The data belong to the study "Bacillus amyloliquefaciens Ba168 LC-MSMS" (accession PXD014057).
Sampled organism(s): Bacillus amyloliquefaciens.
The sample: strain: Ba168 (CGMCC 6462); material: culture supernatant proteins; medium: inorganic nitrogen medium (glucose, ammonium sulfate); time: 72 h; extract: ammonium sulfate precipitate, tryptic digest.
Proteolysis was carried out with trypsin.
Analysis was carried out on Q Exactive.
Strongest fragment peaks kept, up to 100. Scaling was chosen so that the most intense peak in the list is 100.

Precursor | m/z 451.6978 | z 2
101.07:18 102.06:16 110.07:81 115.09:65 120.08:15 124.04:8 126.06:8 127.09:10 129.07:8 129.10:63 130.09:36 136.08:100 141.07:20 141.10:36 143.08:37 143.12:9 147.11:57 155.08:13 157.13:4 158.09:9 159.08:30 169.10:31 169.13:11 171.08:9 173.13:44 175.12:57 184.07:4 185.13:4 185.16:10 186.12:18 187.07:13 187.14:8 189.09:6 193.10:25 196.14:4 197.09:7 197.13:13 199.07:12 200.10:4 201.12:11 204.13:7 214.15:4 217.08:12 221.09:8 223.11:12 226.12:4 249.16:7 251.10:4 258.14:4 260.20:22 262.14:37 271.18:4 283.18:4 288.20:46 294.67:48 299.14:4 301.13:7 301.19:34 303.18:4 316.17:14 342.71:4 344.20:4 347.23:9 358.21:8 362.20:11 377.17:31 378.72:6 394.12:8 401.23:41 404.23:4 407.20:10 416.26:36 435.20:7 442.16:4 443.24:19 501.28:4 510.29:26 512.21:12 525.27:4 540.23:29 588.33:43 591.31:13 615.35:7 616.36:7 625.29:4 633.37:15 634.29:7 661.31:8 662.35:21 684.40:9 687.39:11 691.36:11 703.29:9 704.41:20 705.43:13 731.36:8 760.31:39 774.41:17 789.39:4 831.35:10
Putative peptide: AAGYYDDK
Confidence in the match: 99%
Other possibilities: none
Elemental formula: C40H55N9O15
Calculated mass: 901.3818 Da
Share of listed intensity explained: 30%
Bonds covered: 7 of 7
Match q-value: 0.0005
From protein: Flagellin (A0A4Y5N1H5)
Residues: 207-214
Organism: Bacillus amyloliquefaciens
Neutral mass: 901.381 Da
Fragment ions: a2 = 115.09, y1-H2O = 129.10, y1-NH3 = 130.09, imm(Y) = 136.08, b2 = 143.08, y1 = 147.11, b3 = 200.10, y2 = 262.14, y3 = 377.17, YDD internal = 394.12, y4 = 540.23, y5 = 703.29, y6 = 760.31, y7 = 831.35